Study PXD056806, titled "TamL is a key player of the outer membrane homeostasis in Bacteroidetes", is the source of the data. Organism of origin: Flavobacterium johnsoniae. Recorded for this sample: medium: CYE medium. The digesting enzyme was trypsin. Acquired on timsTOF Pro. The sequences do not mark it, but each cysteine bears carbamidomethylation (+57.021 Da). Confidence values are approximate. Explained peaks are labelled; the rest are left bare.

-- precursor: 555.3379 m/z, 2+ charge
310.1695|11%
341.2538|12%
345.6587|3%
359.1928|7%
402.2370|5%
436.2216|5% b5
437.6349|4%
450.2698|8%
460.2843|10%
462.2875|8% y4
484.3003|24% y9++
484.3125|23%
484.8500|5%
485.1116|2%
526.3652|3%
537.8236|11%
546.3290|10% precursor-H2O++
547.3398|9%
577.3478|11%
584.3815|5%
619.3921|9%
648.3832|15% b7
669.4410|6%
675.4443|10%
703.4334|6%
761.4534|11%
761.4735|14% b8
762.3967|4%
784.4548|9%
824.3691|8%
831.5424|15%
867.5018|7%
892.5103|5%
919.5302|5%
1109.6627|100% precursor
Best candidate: AAHGVVLITTK (prob. 90%)
Mods: none
Elemental formula: C50H88N14O14
Error: +0.7 ppm
Share of listed intensity explained: 44%
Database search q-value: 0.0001
Precursor neutral mass: 1108.661 Da